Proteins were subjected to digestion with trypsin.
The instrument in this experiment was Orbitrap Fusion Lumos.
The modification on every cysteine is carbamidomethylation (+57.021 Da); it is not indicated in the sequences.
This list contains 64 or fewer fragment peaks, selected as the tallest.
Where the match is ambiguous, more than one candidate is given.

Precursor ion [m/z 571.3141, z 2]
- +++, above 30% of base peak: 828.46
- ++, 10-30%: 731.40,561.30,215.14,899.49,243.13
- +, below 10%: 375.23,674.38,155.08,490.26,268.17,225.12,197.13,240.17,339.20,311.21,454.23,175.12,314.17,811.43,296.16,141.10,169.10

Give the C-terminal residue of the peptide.
R, arginine.

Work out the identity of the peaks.
internal AP-CO 141.10; internal PG 155.08; internal AP 169.10; y1 175.12; a2 215.14; b2-H2O 225.12; b2 243.13; internal PGI 268.17; b3-H2O 296.16; b3 314.17; internal IAPG 339.20; y3 375.23; internal PGIAD 454.23; y4 490.26; y5 561.30; y6 674.38; y7 731.40; y8-NH3 811.43; y8 828.46; y9 899.49

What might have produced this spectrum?
EIAPGIADSLR (99%)

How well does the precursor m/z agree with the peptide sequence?
-0.2 ppm, based on a calculated m/z of 571.3142.

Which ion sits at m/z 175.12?
Assignment for m/z 175.12: y1, i.e. the last residue (R), charge 1+.

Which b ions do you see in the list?
b2 and b3.